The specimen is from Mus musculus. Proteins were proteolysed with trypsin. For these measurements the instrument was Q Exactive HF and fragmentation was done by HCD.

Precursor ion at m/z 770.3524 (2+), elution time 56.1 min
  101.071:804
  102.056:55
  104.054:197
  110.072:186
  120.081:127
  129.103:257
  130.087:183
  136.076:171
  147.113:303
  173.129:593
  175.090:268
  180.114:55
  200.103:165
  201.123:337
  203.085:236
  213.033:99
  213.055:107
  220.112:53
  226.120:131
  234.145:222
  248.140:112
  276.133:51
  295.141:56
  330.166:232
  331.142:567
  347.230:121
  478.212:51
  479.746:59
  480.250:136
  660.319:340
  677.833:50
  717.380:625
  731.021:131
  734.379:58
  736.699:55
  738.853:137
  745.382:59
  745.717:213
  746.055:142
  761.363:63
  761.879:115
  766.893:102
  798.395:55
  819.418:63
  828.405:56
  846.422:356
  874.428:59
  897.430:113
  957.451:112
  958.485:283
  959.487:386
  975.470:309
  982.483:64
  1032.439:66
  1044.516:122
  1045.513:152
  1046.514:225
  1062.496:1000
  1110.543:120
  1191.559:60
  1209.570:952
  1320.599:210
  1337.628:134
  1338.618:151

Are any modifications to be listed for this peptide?
None to report.

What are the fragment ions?
1062.496 (y10+); 1209.570 (y11+); 101.071 (immonium Q); 717.380 (y7+); 173.129 (internal LS-CO); 331.142 (b3+); 846.422 (y8+); 201.123 (internal LS); 975.470 (y9+); 147.113 (y1+); 175.090 (a2+); 129.103 (y1-H2O+); 203.085 (b2+); 330.166 (internal SEL); 234.145 (y2+); 1320.599 (y12-NH3+); 104.054 (immonium M); 130.087 (y1-NH3+); 200.103 (internal AQ); 1337.628 (y12+); 120.081 (immonium F); 347.230 (y3+); 957.451 (y9-H2O+); 248.140 (internal QF-CO); 1191.559 (y11-H2O+); 828.405 (y8-H2O+); 102.056 (immonium E); 276.133 (internal QF); 478.212 (b4+)

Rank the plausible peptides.
MAQFSEEGPSELSK
Assignment confidence: confident
Alternative assignments: none in contention

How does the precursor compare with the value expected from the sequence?
Taking 770.3534 as the calculated m/z, the error equals -1.3 ppm.

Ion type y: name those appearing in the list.
y1, y2, y3, y7, y8, y9, y10, y11 and y12.

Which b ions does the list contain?
b2, b3 and b4.

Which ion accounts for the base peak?
m/z 1062.496 is y10+: the last 10 residues (SEEGPSELSK), charge 1+.